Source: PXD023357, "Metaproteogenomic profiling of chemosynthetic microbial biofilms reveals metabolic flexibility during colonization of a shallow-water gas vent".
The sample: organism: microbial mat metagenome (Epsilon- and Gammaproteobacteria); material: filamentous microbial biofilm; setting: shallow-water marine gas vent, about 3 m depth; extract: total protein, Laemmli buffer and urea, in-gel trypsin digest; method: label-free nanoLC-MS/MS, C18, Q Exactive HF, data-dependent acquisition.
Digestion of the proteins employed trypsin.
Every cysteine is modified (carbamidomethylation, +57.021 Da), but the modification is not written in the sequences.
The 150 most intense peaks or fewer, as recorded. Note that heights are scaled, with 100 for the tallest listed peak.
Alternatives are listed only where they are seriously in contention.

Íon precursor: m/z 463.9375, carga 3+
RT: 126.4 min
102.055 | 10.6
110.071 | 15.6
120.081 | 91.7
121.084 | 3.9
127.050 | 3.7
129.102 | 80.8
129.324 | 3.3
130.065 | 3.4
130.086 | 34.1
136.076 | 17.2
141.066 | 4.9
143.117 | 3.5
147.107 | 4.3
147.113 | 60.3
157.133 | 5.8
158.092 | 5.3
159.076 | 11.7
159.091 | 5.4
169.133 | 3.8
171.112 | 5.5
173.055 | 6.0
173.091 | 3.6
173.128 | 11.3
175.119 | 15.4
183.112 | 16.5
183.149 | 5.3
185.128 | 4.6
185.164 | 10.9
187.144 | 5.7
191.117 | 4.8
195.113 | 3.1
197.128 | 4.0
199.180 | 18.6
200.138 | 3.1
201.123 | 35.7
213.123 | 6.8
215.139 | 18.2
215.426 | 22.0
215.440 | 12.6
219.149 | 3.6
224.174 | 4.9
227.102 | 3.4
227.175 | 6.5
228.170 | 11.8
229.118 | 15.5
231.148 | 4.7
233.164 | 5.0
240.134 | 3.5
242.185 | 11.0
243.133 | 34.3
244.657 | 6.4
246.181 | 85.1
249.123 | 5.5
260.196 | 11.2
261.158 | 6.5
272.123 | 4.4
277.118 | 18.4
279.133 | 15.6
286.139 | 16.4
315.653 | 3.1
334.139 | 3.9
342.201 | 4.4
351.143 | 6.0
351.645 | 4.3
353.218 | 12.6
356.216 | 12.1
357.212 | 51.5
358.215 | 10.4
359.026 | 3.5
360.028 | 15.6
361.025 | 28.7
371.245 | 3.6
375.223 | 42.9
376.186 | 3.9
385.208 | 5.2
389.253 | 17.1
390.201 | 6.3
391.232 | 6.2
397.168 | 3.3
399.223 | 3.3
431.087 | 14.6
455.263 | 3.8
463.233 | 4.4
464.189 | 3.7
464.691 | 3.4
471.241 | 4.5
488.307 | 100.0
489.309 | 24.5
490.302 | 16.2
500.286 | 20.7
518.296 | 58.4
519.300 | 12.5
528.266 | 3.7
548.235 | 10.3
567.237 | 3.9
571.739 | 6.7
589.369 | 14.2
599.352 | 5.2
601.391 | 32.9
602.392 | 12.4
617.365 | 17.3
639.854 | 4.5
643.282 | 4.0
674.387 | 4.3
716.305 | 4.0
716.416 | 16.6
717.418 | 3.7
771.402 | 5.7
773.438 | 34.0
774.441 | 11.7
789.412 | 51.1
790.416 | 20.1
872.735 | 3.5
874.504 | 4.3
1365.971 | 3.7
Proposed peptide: KLFEVGDIIEVK
Certainty: almost certain
Modified residues: none
Precursor error: -0.6 ppm
Backbone bonds with an ion: 10 of 11
Precursor neutral mass: 1388.791 Da
Interpreted peaks: y1 = 147.113, y2 = 246.181, y3 = 375.223, y4 = 488.307, y4(2+) = 244.657, y5 = 601.391, y6 = 716.416, y7 = 773.438, b2 = 242.185, b3 = 389.253, b4 = 518.296, b5 = 617.365, b6 = 674.387, b7 = 789.412, y1-H2O = 129.102, y1-NH3 = 130.086, y2-H2O = 228.170, y3-H2O = 357.212, b2-H2O = 224.174, b3-H2O = 371.245, b4-H2O = 500.286, b5-H2O = 599.352, b7-H2O = 771.402, a4 = 490.302, a5 = 589.369, int(GD) = 173.055, int(II-CO) = 199.180, int(EV-CO) = 201.123, int(IE-CO) = 215.139, int(II) = 227.175, int(EV) = 229.118, int(LF-CO) = 233.164, int(IE) = 243.133, int(FE-CO) = 249.123, int(LF) = 261.158, int(VGD) = 272.123, int(FE) = 277.118, int(EVG) = 286.139, int(DII) = 342.201, int(IIE) = 356.216, int(FEV) = 376.186, int(VGDI) = 385.208, int(LFE) = 390.201, int(GDII) = 399.223, int(DIIE) = 471.241, imm. E = 102.055, imm. F = 120.081, imm. F M+1 = 121.084, y3-H2O M+1 = 358.215, y4 M+1 = 489.309, b4 M+1 = 519.300, y5 M+1 = 602.392, y6 M+1 = 717.418, y7 M+1 = 774.441, b7 M+1 = 790.416